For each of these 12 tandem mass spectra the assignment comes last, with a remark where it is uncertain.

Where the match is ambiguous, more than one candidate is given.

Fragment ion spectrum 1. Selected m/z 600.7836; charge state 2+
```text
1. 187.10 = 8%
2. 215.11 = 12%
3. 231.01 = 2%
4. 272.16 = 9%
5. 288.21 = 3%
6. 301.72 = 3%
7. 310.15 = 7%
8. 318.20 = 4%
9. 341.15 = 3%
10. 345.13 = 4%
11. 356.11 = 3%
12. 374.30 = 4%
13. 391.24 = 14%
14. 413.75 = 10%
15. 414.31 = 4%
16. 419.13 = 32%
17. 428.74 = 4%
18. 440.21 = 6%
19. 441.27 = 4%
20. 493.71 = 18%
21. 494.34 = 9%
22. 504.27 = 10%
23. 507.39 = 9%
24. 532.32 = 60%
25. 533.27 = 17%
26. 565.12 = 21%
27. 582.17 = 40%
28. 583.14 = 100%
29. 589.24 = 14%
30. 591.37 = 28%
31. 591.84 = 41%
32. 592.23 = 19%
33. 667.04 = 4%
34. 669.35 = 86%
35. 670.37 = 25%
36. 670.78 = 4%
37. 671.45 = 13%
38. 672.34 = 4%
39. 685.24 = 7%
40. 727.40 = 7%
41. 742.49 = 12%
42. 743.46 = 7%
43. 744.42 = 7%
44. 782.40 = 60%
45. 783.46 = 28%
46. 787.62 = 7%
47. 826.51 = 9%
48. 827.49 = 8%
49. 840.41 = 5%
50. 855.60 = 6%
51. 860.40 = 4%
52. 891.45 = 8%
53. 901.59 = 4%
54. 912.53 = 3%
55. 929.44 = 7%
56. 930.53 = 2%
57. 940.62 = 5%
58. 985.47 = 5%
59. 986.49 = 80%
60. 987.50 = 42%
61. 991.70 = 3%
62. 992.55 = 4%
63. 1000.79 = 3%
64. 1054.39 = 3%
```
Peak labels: 310.15 [y2 +YK], 669.35 [y5 +PM[Oxidation]D], 782.40 [y6 +L], 929.44 [y7 +F], 986.49 [y8 +G], 493.71 [y8^2], 215.11 [b2 +DV], 272.16 [b3 +G], 419.13 [b4 +F], 532.32 [b5 +L], 891.45 [b8 +PM[Oxidation]D], 1054.39 [b9 +Y], 912.53 [y7-NH3], 187.10 [a2], 391.24 [a4], 504.27 [a5], 591.84 [precursor-H2O^2], 533.27 [b5 M+1], 670.37 [y5 M+1], 783.46 [y6 M+1], 930.53 [y7 M+1], 987.50 [y8 M+1]
Potential peptides:
  DVGFLPM[Oxidation]DYK 98%
Modifications: oxidation on M7 | Formula: C55H81N11O17S | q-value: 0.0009 | Source protein: Putative ATP-dependent RNA helicase YLR419W (YLR419W, Q06698) | Residues: 1179-1188

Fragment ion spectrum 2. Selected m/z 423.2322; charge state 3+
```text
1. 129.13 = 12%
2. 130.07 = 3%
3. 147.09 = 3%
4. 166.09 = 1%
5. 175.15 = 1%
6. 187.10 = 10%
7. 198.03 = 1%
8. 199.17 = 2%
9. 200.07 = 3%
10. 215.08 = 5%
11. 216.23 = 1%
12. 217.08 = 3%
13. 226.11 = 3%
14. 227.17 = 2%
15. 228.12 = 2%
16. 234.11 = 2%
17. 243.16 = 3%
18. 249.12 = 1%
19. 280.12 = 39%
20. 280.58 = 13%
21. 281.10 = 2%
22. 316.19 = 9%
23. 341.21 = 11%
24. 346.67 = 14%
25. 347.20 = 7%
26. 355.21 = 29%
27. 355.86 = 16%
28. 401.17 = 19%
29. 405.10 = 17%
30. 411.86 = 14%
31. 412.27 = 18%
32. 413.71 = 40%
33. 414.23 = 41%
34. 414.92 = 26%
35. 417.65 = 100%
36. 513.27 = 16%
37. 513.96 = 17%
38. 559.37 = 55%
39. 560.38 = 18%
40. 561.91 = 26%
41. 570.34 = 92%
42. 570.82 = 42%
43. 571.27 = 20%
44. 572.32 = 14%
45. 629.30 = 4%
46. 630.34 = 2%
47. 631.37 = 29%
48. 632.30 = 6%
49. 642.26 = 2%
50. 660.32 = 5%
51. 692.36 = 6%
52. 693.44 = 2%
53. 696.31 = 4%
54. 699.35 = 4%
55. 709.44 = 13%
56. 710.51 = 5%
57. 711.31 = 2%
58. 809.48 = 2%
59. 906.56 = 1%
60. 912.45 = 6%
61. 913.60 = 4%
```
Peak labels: 147.09 [y1 +K], 559.37 [y5], 280.12 [y5^2], 696.31 [y6 +H], 809.48 [y7 +L], 405.10 [y7^2], 912.45 [y8 +C], 513.27 [y9^2 +L], 570.34 [y10^2 +N], 243.16 [b2 +KN], 709.44 [b6], 355.21 [b6^2], 129.13 [y1-H2O], 217.08 [y2-NH3], 316.19 [y3-NH3], 226.11 [b2-NH3], 692.36 [b6-NH3], 215.08 [a2], 346.67 [b6-NH3^2 or b6-H2O^2], 417.65 [precursor-H2O^3], 560.38 [y5 M+1], 693.44 [b6-NH3 M+1], 710.51 [b6 M+1], 913.60 [y8 M+1]
Potential peptides:
  KNLCLHPEVSK 90%
Source protein: General transcription and DNA repair factor IIH helicase subunit XPD/RAD3 (RAD3, P06839) | Residues: 112-122

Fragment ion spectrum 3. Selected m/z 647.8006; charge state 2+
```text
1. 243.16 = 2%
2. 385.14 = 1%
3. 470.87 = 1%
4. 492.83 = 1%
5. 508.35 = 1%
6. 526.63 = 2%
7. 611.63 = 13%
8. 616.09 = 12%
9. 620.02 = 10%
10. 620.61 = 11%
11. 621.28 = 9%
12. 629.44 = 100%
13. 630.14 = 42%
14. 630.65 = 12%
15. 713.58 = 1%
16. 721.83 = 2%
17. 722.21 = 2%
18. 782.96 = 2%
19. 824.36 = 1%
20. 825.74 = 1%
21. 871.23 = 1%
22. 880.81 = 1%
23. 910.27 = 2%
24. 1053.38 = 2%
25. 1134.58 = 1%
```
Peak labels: 621.28 [y5], 722.21 [y6 +T], 910.27 [y8 +ST], 526.63 [y10^2 +AA]
Potential peptides:
  IEAASTTQDQCK 90%
Source protein: DNA-directed RNA polymerases I, II, and III subunit RPABC3 (RPB8, P20436) | Residues: 26-37

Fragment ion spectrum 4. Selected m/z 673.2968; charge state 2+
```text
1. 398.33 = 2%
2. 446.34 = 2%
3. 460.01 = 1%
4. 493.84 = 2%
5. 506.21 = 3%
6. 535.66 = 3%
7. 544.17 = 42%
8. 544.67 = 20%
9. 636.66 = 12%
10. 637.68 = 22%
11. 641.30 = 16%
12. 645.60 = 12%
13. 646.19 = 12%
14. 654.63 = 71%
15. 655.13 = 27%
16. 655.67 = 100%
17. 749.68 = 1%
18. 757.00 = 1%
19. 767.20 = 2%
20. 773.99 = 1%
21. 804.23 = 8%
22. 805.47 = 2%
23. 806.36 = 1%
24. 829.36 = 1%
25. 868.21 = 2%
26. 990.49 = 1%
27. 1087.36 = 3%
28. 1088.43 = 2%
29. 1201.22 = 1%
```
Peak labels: 446.34 [y5], 804.23 [y8 +NED], 1087.36 [y11 +PSV], 544.17 [y11^2], 1088.43 [y11 M+1]
Potential peptides:
  EEPSVNEDGANGK 90%
Modifications: none | Formula: C53H84N16O25 | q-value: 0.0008 | Source protein: General transcription and DNA repair factor IIH subunit TFB2 (TFB2, Q02939) | Residues: 301-313

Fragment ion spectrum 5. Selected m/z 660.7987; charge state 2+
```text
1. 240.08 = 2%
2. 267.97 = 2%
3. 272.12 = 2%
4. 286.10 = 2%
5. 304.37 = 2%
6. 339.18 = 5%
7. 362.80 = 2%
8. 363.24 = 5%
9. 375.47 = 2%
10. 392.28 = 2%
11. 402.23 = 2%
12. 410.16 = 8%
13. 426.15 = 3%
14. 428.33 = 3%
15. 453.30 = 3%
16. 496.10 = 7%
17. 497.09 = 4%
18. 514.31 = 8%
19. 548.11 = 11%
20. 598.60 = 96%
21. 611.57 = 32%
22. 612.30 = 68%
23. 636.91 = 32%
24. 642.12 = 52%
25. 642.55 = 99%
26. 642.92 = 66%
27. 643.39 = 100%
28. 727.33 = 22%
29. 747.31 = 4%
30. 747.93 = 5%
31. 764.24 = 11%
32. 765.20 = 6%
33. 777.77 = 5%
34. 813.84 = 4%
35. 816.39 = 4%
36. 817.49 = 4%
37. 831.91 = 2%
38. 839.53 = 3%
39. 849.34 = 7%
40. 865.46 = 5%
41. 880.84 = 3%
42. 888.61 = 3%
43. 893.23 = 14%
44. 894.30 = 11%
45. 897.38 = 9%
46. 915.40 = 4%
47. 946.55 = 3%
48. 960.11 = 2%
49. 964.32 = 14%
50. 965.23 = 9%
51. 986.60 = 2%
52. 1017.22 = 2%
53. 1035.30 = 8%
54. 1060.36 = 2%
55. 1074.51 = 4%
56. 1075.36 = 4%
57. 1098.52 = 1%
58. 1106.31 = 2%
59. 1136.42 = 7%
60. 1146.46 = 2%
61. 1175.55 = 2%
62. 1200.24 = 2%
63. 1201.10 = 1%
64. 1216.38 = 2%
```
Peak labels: 548.11 [y4], 764.24 [y6 +ES], 893.23 [y7 +E], 964.32 [y8 +A], 1035.30 [y9 +A], 1136.42 [y10 +T], 1146.46 [b11], 339.18 [b4-H2O], 410.16 [b5-H2O], 765.20 [y6 M+1], 965.23 [y8 M+1]
Potential peptides:
  ALTAAEESDEER 90%
Modifications: none | Formula: C52H85N15O25 | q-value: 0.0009 | Source protein: Ribosome biogenesis protein ENP2 (ENP2, P48234) | Residues: 522-533

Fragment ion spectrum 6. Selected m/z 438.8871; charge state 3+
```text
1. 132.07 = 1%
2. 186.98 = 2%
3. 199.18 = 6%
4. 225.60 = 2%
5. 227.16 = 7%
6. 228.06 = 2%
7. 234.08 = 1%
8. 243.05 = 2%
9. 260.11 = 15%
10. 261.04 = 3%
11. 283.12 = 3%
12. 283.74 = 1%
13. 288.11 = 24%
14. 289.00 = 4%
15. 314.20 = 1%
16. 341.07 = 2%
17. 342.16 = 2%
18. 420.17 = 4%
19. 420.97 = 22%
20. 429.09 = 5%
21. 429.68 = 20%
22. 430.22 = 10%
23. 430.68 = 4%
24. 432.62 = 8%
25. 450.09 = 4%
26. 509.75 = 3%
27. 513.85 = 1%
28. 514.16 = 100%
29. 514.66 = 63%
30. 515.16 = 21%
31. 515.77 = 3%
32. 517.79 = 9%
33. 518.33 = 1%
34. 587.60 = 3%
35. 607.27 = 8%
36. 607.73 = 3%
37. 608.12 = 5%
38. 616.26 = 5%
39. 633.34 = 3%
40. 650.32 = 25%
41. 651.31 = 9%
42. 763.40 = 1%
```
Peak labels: 450.09 [y3 +FRK], 514.16 [y8^2], 607.27 [y9^2 +W], 288.11 [b2 +TW], 260.11 [a2]
Potential peptides:
  TWYALDDFRK 99%
Modifications: none | Formula: C62H87N15O17 | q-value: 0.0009 | Source protein: Putative ATP-dependent RNA helicase YLR419W (YLR419W, Q06698) | Residues: 164-173

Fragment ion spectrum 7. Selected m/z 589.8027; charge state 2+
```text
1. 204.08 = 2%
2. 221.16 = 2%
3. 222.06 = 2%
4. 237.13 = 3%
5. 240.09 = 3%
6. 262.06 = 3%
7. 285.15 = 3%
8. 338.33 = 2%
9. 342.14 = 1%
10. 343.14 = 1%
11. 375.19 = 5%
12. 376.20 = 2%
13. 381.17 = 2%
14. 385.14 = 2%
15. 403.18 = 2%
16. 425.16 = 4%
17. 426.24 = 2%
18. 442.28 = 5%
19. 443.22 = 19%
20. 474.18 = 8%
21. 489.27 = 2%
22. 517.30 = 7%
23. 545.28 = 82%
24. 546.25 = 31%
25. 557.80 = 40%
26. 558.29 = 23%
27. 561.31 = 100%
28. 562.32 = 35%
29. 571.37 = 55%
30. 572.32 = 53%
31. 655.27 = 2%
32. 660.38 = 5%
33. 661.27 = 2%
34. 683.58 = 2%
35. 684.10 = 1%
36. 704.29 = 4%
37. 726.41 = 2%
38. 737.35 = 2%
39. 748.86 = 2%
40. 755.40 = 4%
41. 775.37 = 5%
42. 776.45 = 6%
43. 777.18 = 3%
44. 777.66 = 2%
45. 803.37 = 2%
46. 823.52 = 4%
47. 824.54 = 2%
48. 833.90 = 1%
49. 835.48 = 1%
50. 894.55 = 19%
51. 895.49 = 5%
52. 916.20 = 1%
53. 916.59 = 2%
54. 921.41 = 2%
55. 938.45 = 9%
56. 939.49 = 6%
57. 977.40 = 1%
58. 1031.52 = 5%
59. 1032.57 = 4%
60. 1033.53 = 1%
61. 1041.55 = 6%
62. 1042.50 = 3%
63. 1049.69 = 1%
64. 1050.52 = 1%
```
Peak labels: 894.55 [y8], 1041.55 [y9 +M[Oxidation]], 285.15 [b2 +HM[Oxidation]], 443.22 [b4 +AS], 425.16 [b4-H2O], 426.24 [b4-H2O M+1], 895.49 [y8 M+1], 1042.50 [y9 M+1]
Potential peptides:
  HM[Oxidation]ASTIALYR 90%
Modifications: oxidation on M2 | Formula: C51H83N15O15S | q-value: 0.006 | Source protein: Putative ATP-dependent RNA helicase YLR419W (YLR419W, Q06698) | Residues: 137-146

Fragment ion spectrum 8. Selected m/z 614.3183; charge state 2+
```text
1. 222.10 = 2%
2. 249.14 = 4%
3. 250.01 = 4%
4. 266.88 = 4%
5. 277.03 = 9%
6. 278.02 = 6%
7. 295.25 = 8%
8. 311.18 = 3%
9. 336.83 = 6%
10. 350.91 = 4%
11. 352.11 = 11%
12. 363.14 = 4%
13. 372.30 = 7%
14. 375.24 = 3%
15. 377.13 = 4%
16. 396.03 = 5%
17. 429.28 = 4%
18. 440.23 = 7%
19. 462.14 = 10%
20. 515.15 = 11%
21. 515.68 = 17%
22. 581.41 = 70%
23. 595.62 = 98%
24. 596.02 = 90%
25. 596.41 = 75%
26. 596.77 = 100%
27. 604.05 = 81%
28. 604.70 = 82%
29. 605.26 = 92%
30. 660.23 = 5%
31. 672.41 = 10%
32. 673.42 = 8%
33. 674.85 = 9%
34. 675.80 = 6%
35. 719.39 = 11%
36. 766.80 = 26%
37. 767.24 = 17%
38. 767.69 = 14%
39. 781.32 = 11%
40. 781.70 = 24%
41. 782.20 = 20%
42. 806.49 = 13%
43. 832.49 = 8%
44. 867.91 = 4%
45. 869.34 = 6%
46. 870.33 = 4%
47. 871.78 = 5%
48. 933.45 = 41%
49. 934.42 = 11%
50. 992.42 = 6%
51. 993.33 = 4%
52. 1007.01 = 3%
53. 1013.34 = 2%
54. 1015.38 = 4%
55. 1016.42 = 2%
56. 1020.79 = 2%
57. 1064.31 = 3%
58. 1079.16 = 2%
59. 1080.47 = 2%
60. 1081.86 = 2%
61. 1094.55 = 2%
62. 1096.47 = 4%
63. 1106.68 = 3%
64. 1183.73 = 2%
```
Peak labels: 462.14 [y4], 719.39 [y6 +QE], 832.49 [y7 +I], 933.45 [y8 +T], 1096.47 [y9 +Y], 295.25 [b2 +MY], 396.03 [b3 +T], 277.03 [b2-H2O], 1064.31 [b9-NH3], 605.26 [precursor-H2O^2], 934.42 [y8 M+1]
Potential peptides:
  MYTIQETLTK 95%
Modifications: none | Formula: C54H90N12O18S | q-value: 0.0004 | Source protein: GPI ethanolamine phosphate transferase 2 (LAS21, P40367) | Residues: 388-397

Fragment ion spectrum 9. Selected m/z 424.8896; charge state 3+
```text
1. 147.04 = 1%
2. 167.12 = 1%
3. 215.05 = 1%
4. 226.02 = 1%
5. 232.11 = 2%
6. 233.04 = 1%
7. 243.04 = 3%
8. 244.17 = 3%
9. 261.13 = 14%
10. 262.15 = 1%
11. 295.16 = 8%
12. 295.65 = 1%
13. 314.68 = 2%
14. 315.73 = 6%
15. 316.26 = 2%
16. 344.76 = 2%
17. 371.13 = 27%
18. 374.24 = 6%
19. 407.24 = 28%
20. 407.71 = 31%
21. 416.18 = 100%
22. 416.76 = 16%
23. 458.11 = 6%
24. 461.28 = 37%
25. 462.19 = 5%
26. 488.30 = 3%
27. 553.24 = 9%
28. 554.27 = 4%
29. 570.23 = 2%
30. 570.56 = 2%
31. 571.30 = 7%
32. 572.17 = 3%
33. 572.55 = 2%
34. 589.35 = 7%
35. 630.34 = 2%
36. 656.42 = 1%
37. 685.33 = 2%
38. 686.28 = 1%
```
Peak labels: 488.30 [y4], 407.71 [y7^2 +NVN], 371.13 [b3 +KKN], 458.11 [b4 +S]
Potential peptides:
  KKNSNVNDPEK 60%
  NTARLQDETPK 10%
More than one sequence is compatible with the scan.

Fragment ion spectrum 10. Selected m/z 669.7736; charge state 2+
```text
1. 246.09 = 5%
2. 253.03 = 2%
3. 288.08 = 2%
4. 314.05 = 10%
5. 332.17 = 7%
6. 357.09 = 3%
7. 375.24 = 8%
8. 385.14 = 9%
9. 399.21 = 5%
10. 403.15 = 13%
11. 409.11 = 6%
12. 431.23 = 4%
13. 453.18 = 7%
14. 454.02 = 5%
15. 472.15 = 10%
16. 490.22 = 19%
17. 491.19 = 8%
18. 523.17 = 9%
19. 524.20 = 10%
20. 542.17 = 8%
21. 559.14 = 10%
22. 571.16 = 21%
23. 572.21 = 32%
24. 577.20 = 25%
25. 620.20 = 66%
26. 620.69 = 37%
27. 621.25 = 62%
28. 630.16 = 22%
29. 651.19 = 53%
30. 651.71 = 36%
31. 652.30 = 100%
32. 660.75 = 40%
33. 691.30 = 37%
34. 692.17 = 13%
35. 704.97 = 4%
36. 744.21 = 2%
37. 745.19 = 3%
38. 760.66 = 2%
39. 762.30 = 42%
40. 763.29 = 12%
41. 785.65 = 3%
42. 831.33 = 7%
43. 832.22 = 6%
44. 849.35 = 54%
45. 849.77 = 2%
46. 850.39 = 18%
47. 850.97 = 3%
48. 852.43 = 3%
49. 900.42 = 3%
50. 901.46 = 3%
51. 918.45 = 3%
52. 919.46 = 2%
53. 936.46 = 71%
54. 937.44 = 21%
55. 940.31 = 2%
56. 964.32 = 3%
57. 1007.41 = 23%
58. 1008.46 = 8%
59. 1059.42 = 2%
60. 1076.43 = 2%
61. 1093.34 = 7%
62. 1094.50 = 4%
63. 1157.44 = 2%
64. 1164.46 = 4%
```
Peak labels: 246.09 [y2 +AR], 375.24 [y3 +E], 691.30 [y6 +NSD], 762.30 [y7 +A], 849.35 [y8 +S], 936.46 [y9 +S], 1007.41 [y10 +A], 332.17 [b3 +DSE], 403.15 [b4 +A], 964.32 [b10], 1093.34 [b11 +E], 1164.46 [b12 +A], 357.09 [y3-H2O], 918.45 [y9-H2O], 314.05 [b3-H2O], 385.14 [b4-H2O], 472.15 [b5-H2O], 559.14 [b6-H2O], 630.16 [b7-H2O], 1076.43 [b11-NH3], 490.22 [b5 or y4], 577.20 [b6 or y5], 660.75 [precursor-H2O^2], 692.17 [y6 M+1], 763.29 [y7 M+1], 937.44 [y9 M+1], 1008.46 [y10 M+1], 1094.50 [b11 M+1]
Potential peptides:
  DSEASSANSDEAR 99%
Modifications: none | Formula: C49H79N17O27 | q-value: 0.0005 | Source protein: rRNA biogenesis protein RRP5 (RRP5, Q05022) | Residues: 92-104

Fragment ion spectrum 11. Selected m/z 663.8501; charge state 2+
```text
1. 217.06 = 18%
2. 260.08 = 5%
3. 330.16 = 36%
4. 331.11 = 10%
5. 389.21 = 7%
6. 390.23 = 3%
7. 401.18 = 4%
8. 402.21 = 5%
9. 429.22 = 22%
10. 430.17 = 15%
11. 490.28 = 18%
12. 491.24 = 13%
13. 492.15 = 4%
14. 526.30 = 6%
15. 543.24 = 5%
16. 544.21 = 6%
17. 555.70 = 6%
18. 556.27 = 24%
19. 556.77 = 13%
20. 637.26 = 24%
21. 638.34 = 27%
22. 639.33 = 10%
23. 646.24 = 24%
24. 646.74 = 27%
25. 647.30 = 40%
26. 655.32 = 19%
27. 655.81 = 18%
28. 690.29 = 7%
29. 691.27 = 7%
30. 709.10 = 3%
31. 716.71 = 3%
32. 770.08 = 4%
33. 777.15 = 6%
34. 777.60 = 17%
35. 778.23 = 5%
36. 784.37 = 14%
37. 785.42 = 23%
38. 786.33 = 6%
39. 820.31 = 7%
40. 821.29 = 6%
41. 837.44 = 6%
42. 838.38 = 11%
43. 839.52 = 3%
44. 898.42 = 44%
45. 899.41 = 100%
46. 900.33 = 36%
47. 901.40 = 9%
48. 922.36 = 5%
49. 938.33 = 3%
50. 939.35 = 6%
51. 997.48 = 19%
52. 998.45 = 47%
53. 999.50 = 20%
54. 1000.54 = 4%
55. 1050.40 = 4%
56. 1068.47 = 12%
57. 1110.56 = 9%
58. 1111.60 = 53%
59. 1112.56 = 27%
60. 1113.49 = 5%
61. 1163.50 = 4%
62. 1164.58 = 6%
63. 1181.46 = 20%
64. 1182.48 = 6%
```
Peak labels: 260.08 [y2 +LK], 389.21 [y3 +E], 490.28 [y4 +T], 637.26 [y5 +F], 784.37 [y6 +F], 898.42 [y7 +N], 997.48 [y8 +V], 1110.56 [y9 +L], 556.27 [y9^2], 217.06 [b2 +SE], 330.16 [b3 +L], 429.22 [b4 +V], 543.24 [b5 +N], 690.29 [b6 +F], 837.44 [b7 +F], 938.33 [b8 +T], 526.30 [b5-NH3], 820.31 [b7-NH3], 1050.40 [b9-NH3], 1163.50 [b10-NH3], 401.18 [a4], 655.81 [precursor-NH3^2]
Potential peptides:
  SELVNFFTELK 99%
Modifications: none | Formula: C62H95N13O19 | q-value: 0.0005 | Source protein: Autophagy-related protein 19 (ATG19, P35193) | Residues: 203-213

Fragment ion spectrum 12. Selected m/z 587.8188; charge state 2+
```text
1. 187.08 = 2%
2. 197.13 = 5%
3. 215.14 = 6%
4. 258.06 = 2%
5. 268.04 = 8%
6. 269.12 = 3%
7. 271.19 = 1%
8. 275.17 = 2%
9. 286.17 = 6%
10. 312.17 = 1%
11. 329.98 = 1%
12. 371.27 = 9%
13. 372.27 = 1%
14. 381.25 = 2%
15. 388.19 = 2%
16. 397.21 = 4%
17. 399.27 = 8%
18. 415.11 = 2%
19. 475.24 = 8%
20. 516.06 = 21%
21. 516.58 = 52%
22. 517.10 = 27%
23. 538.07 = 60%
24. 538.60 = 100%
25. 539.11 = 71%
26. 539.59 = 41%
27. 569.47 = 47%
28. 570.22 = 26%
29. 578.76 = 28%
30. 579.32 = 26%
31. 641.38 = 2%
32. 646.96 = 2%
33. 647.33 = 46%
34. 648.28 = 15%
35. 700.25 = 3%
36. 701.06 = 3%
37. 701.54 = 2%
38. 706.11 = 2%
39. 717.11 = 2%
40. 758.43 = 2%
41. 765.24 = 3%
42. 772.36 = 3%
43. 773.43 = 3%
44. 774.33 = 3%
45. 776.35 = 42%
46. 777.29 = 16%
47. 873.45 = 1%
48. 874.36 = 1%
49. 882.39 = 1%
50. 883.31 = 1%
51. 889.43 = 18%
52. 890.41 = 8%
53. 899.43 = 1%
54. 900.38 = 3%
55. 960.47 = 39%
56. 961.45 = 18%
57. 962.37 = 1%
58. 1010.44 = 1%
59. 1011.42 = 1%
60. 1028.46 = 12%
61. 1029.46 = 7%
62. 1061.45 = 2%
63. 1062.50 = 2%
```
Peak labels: 275.17 [y2 +QK], 388.19 [y3 +L], 475.24 [y4 +S], 647.33 [y6 +GD], 776.35 [y7 +E], 889.43 [y8 +L], 960.47 [y9 +A], 1061.45 [y10 +T], 215.14 [b2 +LT], 286.17 [b3 +A], 399.27 [b4 +L], 700.25 [b7 +EGD], 900.38 [b9 +SL], 1028.46 [b10 +Q], 197.13 [b2-H2O], 268.04 [b3-H2O], 381.25 [b4-H2O], 187.08 [a2], 371.27 [a4], 578.76 [precursor-H2O^2], 648.28 [y6 M+1], 777.29 [y7 M+1], 890.41 [y8 M+1], 961.45 [y9 M+1], 1029.46 [b10 M+1]
Potential peptides:
  LTALEGDSLQK 99%
Modifications: none | Formula: C50H87N13O19 | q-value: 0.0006 | Source protein: Autophagy-related protein 11 (ATG11, Q12527) | Residues: 260-270

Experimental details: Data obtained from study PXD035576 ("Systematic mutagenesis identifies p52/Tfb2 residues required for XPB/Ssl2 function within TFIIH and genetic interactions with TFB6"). Source species: Saccharomyces cerevisiae. The study tests which residues of the TFIIH subunit Tfb2 (p52) HubA domain are needed to hold the translocase Ssl2 (XPB) in TFIIH, using systematic mutagenesis in budding yeast lacking or carrying TFB6. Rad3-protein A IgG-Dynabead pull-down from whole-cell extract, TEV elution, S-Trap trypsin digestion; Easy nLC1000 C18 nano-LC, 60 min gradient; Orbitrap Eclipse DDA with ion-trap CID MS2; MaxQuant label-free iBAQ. Cleaved with trypsin. Analysis was carried out on Orbitrap Eclipse. Expect fragment mass errors of up to 0.5 m/z.